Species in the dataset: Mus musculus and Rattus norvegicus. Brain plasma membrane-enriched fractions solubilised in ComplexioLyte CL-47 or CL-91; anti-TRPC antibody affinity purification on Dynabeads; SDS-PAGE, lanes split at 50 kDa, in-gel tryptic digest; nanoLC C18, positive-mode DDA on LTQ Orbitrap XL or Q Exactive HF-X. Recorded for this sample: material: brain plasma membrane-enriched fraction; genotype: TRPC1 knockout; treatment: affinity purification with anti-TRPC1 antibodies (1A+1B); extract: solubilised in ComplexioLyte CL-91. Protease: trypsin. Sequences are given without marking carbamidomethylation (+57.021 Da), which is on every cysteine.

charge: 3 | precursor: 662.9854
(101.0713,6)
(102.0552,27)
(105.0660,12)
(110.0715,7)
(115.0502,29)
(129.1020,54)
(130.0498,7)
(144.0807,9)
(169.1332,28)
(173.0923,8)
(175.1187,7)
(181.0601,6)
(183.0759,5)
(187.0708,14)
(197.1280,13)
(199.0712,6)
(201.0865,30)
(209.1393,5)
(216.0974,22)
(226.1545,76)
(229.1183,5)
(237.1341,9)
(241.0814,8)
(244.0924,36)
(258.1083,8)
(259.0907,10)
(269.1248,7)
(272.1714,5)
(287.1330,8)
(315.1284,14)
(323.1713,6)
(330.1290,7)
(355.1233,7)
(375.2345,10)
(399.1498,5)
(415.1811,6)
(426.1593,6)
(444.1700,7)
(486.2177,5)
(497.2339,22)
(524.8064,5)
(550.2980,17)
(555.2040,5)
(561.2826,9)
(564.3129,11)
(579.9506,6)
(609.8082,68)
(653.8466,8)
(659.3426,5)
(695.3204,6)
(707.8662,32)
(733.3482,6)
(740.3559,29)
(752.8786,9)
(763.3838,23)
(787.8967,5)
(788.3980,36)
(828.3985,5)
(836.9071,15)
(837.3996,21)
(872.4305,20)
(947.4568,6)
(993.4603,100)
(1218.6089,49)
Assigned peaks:
175.1187 y1
375.2345 y3
733.3482 y6
993.4603 y8
497.2339 y8 2+
561.2826 y9 2+
1218.6089 y10
609.8082 y10 2+
659.3426 y11 2+
707.8662 y12 2+
836.9071 y14 2+
872.4305 y15 2+
115.0502 b2
244.0924 b3
315.1284 b4
444.1700 b5
763.3838 y13-H2O 2+
828.3985 y14-NH3 2+
426.1593 b5-H2O
555.2040 b6-H2O
216.0974 a3
287.1330 a4
169.1332 internal PV-CO
173.0923 internal EA-CO
183.0759 internal EA-H2O
187.0708 internal GE
197.1280 internal PV
201.0865 internal EA
226.1545 internal PK
229.1183 internal DL
241.0814 internal EE-H2O
258.1083 internal GEA
259.0907 internal EE
330.1290 internal EAE
101.0713 Q immonium
102.0552 E immonium
837.3996 y14 2+ isotope
Candidates:
1) GGEAEEPVPKPYS[Formyl]QDLSR	likely
2) GGEAEEPVPKPYSQDLS[Formyl]R	long shot
Protein match: Protein bassoon (Bsn, O88737)
Taxon: Mus musculus
Observed mass: 1985.934 Da